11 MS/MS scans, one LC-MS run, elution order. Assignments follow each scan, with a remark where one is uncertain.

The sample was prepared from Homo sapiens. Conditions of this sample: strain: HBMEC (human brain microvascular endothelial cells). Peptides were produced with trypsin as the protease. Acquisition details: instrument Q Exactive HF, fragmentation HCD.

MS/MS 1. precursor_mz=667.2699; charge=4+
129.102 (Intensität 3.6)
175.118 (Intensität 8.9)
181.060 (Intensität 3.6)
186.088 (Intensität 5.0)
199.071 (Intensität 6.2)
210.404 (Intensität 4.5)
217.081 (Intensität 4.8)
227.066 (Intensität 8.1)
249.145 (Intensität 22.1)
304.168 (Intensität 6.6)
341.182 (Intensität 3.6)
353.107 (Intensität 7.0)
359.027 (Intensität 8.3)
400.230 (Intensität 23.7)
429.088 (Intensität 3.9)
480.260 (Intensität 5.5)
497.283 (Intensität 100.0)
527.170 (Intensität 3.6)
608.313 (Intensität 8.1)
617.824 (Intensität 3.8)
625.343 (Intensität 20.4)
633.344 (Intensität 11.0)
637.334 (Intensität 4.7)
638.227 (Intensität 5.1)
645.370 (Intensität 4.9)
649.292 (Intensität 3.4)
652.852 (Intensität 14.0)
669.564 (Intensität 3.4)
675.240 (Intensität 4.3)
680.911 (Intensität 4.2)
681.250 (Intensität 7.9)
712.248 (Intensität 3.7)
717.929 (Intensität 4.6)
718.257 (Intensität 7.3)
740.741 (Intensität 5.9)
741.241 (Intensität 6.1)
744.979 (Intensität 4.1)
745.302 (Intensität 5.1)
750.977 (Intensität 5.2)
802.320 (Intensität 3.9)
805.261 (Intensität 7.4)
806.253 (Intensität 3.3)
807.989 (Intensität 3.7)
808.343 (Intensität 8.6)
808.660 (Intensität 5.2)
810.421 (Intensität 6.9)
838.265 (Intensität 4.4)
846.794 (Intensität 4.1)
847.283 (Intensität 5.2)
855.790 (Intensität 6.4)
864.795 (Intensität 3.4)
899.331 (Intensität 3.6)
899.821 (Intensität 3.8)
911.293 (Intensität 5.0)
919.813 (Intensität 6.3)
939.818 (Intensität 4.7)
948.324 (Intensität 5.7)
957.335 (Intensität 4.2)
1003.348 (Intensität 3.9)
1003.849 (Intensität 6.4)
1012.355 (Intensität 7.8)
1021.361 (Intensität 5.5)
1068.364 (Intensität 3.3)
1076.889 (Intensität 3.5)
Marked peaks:
y1 +R 175.118
y3 +PQ 400.230
y4 +P 497.283
y4^2+ 249.145
y5 +Q 625.343
y7 +GQ 810.421
y19^3+ 750.977
b15^2+ 864.795
b17^2+ +QG 957.335
b18^2+ +Q 1021.361
y4-NH3 480.260
y5-NH3 608.313
b2-H2O 227.066
b13-H2O^2+ 740.741
b13-NH3^2+ 741.241
b14-H2O^2+ 805.261
b15-H2O^2+ 855.790
b16-H2O^2+ 919.813
b17-H2O^2+ 948.324
b18-H2O^2+ 1012.355
a2 217.081
int(QG) 186.088
Best candidate: EDGNEEDKENQGDETQGQQPPQR plus a calcium ion in place of two protons (+37.947 Da), site not determined - low, 40%

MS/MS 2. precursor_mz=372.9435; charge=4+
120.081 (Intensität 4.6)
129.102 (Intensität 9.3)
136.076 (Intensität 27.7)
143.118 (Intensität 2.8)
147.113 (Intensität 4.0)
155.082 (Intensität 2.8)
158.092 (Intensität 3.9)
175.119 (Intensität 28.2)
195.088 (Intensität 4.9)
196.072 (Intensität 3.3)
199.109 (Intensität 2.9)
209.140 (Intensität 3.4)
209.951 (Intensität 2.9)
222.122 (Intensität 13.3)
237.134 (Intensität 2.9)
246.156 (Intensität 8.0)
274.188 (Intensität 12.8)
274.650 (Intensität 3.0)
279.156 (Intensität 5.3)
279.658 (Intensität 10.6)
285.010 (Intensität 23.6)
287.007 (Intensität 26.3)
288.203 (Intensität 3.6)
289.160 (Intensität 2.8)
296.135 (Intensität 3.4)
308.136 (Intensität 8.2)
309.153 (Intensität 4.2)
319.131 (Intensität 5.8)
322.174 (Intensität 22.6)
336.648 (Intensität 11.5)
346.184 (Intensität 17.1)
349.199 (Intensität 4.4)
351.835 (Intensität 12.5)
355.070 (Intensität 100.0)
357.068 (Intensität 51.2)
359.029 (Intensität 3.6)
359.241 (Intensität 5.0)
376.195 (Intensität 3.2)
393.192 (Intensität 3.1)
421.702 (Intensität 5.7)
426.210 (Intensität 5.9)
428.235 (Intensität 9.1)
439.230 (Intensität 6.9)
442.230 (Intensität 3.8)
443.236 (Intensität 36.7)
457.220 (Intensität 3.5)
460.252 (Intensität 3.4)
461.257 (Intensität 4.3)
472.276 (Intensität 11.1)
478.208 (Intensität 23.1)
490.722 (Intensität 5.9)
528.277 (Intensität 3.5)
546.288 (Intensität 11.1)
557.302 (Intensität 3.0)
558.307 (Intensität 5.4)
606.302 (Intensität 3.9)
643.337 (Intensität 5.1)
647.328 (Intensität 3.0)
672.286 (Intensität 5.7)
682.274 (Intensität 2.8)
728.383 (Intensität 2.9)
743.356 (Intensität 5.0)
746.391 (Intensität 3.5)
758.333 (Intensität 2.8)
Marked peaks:
y1 +R 175.119
y2 +N 289.160
y3 +G 346.184
y4 +P 443.236
y4^2+ 222.122
y5 +Y 606.302
y6 +H 743.356
b3 +TGH 296.135
b6 +TIH 647.328
b7 +V 746.391
b8^2+ +H 442.230
y1-NH3 158.092
y4-NH3 426.210
b7-H2O 728.383
immonium Y 136.076
Best candidate: TGHTIHVHYPGNR - high, 99%
Chemical formula: C65H97N23O18
Calculated mass: 1487.7382 Da
Backbone bonds with an ion: 8 of 12
Termini: one end was not made by the enzyme

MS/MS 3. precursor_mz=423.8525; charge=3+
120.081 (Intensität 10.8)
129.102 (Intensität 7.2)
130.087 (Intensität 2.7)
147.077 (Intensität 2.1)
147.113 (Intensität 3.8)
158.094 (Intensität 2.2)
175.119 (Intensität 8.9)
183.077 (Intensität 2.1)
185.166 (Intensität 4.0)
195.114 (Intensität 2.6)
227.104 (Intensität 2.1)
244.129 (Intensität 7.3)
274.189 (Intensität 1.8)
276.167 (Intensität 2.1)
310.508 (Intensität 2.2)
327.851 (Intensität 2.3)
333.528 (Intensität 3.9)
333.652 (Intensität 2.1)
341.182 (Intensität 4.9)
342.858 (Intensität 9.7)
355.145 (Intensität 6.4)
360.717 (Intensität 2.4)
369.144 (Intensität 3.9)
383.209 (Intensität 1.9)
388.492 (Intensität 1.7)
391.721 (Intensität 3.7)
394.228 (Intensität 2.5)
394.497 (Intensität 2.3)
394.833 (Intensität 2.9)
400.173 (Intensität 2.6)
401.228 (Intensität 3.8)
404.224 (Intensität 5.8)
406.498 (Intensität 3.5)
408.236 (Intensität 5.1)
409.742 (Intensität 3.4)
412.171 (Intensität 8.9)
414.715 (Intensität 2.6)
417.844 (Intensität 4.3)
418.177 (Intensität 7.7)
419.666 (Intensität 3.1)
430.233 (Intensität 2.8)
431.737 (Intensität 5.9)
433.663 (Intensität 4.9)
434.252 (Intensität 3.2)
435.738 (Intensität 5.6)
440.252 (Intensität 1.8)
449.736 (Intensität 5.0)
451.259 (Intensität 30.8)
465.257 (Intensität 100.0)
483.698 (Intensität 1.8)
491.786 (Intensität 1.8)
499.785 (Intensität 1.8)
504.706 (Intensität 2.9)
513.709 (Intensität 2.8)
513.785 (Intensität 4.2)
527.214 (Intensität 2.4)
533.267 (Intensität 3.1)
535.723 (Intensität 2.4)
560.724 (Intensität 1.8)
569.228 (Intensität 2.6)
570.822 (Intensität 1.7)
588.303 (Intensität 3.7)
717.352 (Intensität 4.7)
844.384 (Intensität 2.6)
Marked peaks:
y1 +R 175.119
y2 +T 276.167
y3 +Q 404.224
y4 +E 533.267
y8^2+ 535.723
y9^3+ +Q 400.173
y1-NH3 158.094
y8-NH3^2+ 527.214
b2-NH3 183.077
precursor-H2O^3+ 417.844
precursor-NH3^3+ 418.177
Best candidate: AQQELEEQTR with a calcium ion in place of two protons (+37.947 Da); the site is not settled - low, 40%

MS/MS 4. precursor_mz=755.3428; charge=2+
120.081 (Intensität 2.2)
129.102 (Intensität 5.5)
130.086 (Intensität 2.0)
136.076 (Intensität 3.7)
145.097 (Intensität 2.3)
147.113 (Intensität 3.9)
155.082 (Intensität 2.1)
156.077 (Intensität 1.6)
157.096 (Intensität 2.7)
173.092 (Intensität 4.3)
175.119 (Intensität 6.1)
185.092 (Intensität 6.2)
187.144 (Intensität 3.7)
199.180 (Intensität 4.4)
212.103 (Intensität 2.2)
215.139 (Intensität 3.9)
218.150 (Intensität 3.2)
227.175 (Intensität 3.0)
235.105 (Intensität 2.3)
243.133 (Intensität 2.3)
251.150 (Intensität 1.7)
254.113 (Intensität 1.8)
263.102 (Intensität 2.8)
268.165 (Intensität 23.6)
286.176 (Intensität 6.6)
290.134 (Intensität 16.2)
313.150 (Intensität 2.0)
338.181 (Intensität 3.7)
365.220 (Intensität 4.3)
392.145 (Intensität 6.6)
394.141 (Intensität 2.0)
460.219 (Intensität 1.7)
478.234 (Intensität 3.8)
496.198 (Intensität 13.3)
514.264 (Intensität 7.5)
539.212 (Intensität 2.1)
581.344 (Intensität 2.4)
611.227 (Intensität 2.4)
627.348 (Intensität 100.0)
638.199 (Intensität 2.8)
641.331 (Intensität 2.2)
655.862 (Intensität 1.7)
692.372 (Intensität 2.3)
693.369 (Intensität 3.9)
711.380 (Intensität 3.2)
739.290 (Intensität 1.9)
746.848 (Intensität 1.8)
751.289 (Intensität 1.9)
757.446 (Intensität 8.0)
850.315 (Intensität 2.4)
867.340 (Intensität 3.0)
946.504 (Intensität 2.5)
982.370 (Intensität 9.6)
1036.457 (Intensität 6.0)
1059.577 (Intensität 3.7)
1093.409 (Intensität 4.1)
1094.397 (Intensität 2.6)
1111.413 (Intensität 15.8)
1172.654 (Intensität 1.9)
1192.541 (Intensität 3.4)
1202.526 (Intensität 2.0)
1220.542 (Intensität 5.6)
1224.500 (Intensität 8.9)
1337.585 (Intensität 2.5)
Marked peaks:
y3 +PSS 290.134
y6 +D(+21.98)PS 611.227
y7 +Q 739.290
y8 +Q 867.340
y9 +D 982.370
y10 +E 1111.413
y11 +L 1224.500
y12 +L 1337.585
b2 +AT 173.092
b3 +L 286.176
b9 1036.457
b11 +PS 1220.542
y8-NH3 850.315
y10-H2O 1093.409
y10-NH3 1094.397
b2-H2O 155.082
b3-H2O 268.165
b11-H2O 1202.526
a2 145.097
a11 1192.541
Best candidate: ATLLEDQQDPSPSS plus a sodium ion in place of a proton (+21.982 Da), site not determined - fairly high, 90%

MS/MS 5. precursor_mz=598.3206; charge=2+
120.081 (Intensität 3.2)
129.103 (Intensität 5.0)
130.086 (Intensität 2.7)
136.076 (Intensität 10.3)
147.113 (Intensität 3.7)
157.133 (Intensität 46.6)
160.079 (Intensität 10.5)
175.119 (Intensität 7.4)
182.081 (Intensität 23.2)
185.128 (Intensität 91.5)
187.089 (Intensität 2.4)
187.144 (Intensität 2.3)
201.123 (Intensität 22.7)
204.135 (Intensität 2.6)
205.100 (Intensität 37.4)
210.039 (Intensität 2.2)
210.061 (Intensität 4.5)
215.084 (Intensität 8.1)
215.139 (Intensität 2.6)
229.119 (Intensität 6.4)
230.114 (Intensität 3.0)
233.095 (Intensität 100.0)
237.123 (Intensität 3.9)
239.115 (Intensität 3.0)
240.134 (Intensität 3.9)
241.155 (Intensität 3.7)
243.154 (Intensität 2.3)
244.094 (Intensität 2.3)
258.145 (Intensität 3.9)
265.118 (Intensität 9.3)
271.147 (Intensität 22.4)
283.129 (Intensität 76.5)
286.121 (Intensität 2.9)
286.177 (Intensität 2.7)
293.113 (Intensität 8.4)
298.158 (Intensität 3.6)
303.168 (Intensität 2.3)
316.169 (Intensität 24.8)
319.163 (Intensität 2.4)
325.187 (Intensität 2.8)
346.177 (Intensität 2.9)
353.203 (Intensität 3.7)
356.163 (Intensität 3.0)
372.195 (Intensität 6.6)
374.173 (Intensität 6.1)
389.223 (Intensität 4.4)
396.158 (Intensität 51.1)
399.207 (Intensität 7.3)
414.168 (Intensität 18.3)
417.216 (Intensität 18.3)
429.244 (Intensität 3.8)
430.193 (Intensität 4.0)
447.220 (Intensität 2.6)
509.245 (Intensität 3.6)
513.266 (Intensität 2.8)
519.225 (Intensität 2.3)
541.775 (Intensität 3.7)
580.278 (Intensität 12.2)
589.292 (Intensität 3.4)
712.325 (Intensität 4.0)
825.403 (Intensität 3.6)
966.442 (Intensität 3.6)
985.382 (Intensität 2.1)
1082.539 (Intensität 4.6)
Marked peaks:
y1 +K 147.113
y6 712.325
y7 +I 825.403
y9^2+ +SL 513.266
y10 +G 1082.539
y10^2+ 541.775
b3 +IGS 258.145
y1-H2O 129.103
y1-NH3 130.086
b3-H2O 240.134
Best candidate: IGSLIDVNQSK with a sodium ion in place of a proton (+21.982 Da) (unlocalised) - low, 40%

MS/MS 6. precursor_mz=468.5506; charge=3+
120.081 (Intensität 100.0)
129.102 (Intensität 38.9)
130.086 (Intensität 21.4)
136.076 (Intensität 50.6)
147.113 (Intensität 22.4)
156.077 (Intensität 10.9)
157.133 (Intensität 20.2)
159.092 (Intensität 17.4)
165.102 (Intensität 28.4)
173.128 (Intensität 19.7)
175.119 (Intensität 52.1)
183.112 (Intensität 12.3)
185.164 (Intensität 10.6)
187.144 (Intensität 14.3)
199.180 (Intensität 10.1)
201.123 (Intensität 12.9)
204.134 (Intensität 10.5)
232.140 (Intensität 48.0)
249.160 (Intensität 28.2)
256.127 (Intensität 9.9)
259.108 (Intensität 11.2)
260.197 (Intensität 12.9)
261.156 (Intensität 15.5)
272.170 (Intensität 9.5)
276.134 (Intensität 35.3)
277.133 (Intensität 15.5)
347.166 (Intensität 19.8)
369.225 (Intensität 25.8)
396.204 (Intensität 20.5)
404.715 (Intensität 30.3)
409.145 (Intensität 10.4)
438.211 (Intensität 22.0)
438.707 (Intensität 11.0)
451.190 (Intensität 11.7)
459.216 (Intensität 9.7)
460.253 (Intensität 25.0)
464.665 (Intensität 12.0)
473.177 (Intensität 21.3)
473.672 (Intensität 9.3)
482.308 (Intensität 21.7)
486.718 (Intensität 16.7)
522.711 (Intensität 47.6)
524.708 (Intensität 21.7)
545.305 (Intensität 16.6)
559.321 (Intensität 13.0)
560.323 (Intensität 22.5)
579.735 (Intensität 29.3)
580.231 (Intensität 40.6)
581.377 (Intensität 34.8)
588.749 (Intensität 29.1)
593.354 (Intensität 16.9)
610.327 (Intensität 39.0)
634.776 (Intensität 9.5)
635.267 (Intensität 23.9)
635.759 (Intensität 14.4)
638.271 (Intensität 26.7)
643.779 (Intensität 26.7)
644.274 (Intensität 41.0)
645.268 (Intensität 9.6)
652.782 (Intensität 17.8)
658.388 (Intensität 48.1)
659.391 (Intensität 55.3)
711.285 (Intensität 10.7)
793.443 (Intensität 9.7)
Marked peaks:
y1 +K 147.113
y2 +G 204.134
y3 +G 261.156
y11^2+ 588.749
y12^2+ +Q 652.782
y1-H2O 129.102
y1-NH3 130.086
y12-H2O^2+ 643.779
y12-NH3^2+ 644.274
immonium Y 136.076
Best candidate: VQNMALYADVGGK, carrying a calcium ion in place of two protons (+37.947 Da) at an undetermined site - very low, 35%

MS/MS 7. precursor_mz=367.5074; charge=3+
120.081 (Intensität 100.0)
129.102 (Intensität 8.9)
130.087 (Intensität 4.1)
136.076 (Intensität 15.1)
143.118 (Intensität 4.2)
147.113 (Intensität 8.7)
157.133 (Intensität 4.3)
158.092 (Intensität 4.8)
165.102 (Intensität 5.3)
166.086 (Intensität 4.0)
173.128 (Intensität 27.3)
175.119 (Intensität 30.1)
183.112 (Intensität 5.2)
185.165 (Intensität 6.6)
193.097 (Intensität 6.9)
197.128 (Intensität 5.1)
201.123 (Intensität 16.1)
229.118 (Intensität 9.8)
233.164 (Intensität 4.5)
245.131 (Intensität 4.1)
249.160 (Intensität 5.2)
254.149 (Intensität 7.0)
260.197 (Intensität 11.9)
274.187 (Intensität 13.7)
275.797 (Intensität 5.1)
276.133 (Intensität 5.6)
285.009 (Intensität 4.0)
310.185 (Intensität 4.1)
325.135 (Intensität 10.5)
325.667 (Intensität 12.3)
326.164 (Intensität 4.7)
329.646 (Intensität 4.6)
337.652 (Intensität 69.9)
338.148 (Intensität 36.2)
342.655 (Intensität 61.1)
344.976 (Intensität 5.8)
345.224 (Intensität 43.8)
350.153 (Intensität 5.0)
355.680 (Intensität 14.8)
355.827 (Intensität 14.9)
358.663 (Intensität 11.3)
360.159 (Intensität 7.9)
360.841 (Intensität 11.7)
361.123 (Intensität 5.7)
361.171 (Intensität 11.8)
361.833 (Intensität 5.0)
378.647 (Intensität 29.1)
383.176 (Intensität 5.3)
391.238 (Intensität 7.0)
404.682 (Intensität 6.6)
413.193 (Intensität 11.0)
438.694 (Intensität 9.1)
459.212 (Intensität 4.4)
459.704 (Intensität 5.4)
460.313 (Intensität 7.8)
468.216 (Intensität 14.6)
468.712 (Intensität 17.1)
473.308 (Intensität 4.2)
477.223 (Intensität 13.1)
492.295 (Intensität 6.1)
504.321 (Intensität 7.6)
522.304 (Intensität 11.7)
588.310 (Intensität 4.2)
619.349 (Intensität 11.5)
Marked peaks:
y1 +R 175.119
y2 +V 274.187
y3 +A 345.224
y6^2+ +LVD(+37.95) 355.680
y7^2+ +D 413.193
y7^3+ 275.797
y8^2+ +Q 477.223
b2 +FQ 276.133
y1-NH3 158.092
y7-NH3^2+ 404.682
y8-H2O^2+ 468.216
y8-NH3^2+ 468.712
precursor-NH3^3+ 361.833
immonium F 120.081
Best candidate: FQDLVDAVR, carrying a calcium ion in place of two protons (+37.947 Da) at an undetermined site - fairly high, 90%

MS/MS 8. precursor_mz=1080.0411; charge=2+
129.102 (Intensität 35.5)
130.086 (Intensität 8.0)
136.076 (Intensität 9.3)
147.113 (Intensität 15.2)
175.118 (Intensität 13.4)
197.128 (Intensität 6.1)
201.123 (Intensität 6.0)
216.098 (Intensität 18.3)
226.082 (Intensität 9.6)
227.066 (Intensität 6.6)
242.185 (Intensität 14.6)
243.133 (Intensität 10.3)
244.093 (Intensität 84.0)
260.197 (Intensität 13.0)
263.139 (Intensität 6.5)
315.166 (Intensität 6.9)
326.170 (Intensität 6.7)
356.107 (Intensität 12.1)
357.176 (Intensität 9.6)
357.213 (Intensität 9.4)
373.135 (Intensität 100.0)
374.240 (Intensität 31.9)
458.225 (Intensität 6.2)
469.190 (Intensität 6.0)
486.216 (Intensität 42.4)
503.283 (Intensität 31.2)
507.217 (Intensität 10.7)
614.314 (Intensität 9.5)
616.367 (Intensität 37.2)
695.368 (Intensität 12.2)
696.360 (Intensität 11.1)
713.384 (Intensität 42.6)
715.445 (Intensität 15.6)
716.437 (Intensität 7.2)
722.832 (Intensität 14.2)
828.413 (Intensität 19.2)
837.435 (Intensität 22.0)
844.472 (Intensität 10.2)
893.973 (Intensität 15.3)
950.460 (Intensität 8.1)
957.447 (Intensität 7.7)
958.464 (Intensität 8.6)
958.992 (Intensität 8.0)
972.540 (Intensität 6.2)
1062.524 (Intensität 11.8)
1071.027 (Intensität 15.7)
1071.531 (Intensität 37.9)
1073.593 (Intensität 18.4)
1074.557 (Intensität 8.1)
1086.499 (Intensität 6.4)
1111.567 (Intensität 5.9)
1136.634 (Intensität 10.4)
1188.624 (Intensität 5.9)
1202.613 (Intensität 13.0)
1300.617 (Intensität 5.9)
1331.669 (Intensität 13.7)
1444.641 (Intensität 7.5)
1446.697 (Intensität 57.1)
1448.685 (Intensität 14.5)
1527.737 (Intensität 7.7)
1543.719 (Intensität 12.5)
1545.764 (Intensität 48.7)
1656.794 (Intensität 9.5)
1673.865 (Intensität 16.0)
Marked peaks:
y1 +K 147.113
y2 +L 260.197
y3 +N 374.240
y4 +E 503.283
y5 +L 616.367
y6 +V 715.445
y7 +E 844.472
y8 +Q 972.540
y9 +T 1073.593
y10 +E 1202.613
y11 +E 1331.669
y12 +D 1446.697
y13 +V 1545.764
y14 +K 1673.865
y14^2+ 837.435
y15^2+ +L 893.973
b2 +NE 244.093
b3 +E 373.135
b4 +L 486.216
b5 +K 614.314
b6 +V 713.384
b7 +D 828.413
b8 +E 957.447
b9 +E 1086.499
b12 +TQE 1444.641
b12^2+ 722.832
b13 +V 1543.719
b14 +L 1656.794
b16^2+ +EN 950.460
y1-H2O 129.102
y1-NH3 130.086
y2-H2O 242.185
y3-NH3 357.213
y13-H2O 1527.737
b2-H2O 226.082
b2-NH3 227.066
b3-NH3 356.107
b4-NH3 469.190
b6-H2O 695.368
b6-NH3 696.360
a2 216.098
a4 458.225
precursor-H2O^2+ 1071.027
precursor-NH3^2+ 1071.531
int(EL) 243.133
int(QEV) 357.176
Best candidate: NEELKVDEETQEVLENLK - high, 99%
Chemical formula: C91H151N23O37
Calculated mass: 2158.0641 Da
Backbone bonds with an ion: 16 of 17
Termini: one end was not made by the enzyme

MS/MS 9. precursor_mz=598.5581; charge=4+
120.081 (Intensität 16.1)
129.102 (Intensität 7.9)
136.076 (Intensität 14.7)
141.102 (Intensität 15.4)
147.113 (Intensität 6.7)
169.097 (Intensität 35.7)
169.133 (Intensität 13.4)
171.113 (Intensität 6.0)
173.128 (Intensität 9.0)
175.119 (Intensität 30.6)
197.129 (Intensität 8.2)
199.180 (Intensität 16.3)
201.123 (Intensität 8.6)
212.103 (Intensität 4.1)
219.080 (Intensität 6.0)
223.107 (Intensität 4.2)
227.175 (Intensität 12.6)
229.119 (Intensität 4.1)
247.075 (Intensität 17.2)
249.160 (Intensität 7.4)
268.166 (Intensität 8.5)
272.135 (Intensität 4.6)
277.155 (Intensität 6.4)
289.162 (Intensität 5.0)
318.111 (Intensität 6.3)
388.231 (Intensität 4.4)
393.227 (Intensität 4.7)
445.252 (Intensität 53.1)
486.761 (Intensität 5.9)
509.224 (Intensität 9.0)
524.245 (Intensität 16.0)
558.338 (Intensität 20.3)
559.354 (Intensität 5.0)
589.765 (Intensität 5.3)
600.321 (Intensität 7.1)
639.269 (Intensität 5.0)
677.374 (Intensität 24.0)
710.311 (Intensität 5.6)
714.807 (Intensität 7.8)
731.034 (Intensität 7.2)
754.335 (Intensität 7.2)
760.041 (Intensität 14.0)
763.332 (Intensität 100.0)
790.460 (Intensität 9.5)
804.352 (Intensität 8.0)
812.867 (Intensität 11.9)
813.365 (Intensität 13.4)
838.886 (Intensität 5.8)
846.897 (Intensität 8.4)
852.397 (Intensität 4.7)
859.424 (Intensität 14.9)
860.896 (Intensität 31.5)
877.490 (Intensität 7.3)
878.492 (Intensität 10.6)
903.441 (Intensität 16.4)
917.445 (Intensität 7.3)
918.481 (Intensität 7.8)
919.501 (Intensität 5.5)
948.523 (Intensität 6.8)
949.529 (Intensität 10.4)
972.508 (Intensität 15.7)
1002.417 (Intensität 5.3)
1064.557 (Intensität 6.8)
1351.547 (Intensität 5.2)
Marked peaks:
y1 +R 175.119
y2 +N 289.162
y3 +V 388.231
y4 +G 445.252
y5 +I 558.338
y21^3+ 731.034
y22^3+ +S 760.041
b2 +IS 201.123
b17^2+ 860.896
b18^2+ +I 917.445
y2-NH3 272.135
a2 173.128
immonium F 120.081
Best candidate: ISGETIFVTAPHEATAGIIGVNR with a calcium ion in place of two protons (+37.947 Da) (unlocalised) - low, 40%

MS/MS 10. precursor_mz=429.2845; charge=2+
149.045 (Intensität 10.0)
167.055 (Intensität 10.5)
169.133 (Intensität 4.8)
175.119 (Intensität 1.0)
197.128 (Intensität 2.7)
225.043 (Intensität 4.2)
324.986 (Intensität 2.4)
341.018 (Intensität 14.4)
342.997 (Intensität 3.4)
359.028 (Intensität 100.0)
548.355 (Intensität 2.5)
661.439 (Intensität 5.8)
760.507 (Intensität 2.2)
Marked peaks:
y1 +R 175.119
y4 +LLF 548.355
y5 +I 661.439
y6 +V 760.507
b2 +PV 197.128
a2 169.133
Best candidate: PVILLFR - fairly high, 90%
Chemical formula: C43H72N10O8
Calculated mass: 856.5535 Da
Backbone bonds with an ion: 4 of 6

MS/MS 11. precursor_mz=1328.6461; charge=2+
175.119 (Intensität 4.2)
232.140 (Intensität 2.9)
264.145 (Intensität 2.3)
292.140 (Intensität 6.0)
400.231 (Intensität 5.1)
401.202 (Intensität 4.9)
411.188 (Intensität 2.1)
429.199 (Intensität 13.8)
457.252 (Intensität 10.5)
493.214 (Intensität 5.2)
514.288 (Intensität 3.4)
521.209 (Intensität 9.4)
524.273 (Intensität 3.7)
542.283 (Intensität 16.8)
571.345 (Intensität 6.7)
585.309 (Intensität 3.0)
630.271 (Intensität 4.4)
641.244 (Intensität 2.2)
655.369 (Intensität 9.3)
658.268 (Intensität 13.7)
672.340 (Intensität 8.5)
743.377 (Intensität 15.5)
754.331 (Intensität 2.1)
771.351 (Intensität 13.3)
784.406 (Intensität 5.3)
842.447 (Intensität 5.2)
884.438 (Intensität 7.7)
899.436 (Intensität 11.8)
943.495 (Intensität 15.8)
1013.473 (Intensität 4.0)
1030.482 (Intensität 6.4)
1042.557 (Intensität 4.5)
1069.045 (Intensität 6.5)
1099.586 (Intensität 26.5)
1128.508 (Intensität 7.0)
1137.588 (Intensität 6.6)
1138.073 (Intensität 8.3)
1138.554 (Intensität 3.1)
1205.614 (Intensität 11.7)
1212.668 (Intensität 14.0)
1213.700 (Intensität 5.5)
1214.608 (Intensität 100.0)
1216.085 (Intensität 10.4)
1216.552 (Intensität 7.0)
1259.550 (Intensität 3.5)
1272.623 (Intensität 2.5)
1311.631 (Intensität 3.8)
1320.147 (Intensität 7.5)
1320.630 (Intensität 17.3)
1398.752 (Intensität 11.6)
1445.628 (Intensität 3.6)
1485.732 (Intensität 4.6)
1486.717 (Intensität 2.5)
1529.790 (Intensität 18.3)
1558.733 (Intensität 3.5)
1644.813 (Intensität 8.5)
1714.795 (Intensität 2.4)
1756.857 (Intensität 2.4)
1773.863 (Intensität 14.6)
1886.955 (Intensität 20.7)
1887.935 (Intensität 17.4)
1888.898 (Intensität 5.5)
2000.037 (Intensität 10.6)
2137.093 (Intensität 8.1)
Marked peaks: nothing assigned
Best candidate: unassigned